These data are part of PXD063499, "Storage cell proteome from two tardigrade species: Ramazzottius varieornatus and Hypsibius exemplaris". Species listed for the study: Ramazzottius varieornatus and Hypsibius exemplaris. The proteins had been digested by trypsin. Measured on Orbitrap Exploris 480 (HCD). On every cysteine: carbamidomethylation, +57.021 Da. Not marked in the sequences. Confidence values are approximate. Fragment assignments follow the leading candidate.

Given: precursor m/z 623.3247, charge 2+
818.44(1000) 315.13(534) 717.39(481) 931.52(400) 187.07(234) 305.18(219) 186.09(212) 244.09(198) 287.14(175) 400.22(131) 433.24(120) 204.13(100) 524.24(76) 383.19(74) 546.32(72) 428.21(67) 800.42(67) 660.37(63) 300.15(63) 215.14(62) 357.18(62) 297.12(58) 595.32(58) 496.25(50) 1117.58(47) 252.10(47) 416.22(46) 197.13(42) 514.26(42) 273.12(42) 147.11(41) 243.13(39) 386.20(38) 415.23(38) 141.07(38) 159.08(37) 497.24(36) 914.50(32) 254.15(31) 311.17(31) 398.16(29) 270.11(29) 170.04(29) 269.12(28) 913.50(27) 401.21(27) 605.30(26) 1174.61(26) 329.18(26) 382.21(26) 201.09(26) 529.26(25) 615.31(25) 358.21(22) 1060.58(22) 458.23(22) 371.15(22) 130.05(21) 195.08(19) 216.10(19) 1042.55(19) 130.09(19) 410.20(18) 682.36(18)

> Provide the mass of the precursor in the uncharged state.
Neutral mass: 1244.635 Da; formula: (m/z − 1.00728) × 2.

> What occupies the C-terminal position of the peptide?
Lysine, K.

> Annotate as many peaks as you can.
y1 at 147.11, y2 at 204.13, y3 at 305.18, y4 at 433.24, y5 at 546.32, y6 at 660.37, y7 at 717.39, y8 at 818.44, y9 at 931.52, y11 at 1117.58, y12 at 1174.61, b3 at 186.09, b4 at 315.13, b5 at 428.21, b6 at 529.26, y1-NH3 at 130.09, y4-H2O at 415.23, y4-NH3 at 416.22, y8-NH3++ at 401.21, y9-H2O at 913.50, y9-NH3 at 914.50, y10-H2O at 1042.55, b4-H2O at 297.12, b5-H2O at 410.20, a4 at 287.14, a5 at 400.22, TG-H2O internal at 141.07, TG internal at 159.08, GE internal at 187.07, IT-H2O internal at 197.13, IT internal at 215.14, EI internal at 243.13, GGE internal at 244.09, TGN internal at 273.12, GEI internal at 300.15, GGEI internal at 357.18, ITGN internal at 386.20

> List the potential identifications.
AGGEITGNLQTGK (confident, 99%)

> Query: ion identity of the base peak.
The peak at m/z 818.44 is assigned to y8, which represents the last 8 residues (TGNLQTGK), charge 1+.

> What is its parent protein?
Uncharacterized protein (RvY_08490-2, A0A1D1VF63, Ramazzottius varieornatus), residues 368 to 380.

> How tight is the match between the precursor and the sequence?
Against the calculated m/z of 623.3253, the error is -1.0 ppm.